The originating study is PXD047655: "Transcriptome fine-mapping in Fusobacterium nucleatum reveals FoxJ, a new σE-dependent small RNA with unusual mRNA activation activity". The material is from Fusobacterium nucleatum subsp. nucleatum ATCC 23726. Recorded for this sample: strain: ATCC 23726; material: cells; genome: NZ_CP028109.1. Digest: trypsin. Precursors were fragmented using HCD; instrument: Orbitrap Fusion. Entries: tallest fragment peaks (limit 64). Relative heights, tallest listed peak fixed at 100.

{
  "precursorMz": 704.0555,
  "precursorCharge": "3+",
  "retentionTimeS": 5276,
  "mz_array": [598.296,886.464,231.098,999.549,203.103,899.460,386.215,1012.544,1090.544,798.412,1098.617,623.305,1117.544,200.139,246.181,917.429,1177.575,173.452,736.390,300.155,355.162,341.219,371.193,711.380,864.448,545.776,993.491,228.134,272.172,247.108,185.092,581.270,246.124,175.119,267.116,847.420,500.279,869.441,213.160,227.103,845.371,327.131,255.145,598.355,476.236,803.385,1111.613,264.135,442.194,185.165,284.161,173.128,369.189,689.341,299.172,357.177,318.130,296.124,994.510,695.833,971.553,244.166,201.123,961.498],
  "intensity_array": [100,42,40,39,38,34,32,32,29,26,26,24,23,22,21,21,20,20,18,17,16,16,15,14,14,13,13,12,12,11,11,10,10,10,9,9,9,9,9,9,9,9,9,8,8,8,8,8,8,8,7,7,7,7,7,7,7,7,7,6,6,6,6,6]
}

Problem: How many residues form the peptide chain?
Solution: Peptide length = 19 residues.

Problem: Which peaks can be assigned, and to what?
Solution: 173.128 -> int. IS-CO, 175.119 -> y1+, 185.165 -> int. IV-CO, 200.139 -> int. LN-CO, 201.123 -> int. IS, 213.160 -> int. IV, 228.134 -> int. LN, 255.145 -> y2-NH3+, 272.172 -> y2+, 327.131 -> int. PDN, 357.177 -> int. LNE, 369.189 -> y3-NH3+, 386.215 -> y3+, 500.279 -> b9++, 581.270 -> y5-NH3+, 598.296 -> y5+, 598.355 -> b5+, 711.380 -> y6+, 798.412 -> y7+, 869.441 -> b8-NH3+, 886.464 -> b8+, 899.460 -> y8+, 971.553 -> a9+, 999.549 -> b9+, 1012.544 -> y9+, 1098.617 -> b10+, 1111.613 -> y10+

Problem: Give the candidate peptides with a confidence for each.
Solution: KLNEISSNIVLTSIPDNPR 99%
Probably co-isolated: TESPEQIFDDVK/2 at m/z 704.34, with 231.098 -> b2+, 246.181 -> y2+, 318.130 -> b3+, 476.236 -> y4+, 623.305 -> y5+, 736.390 -> y6+, 864.448 -> y7+, 993.491 -> y8+, 1090.544 -> y9+, 1177.575 -> y10+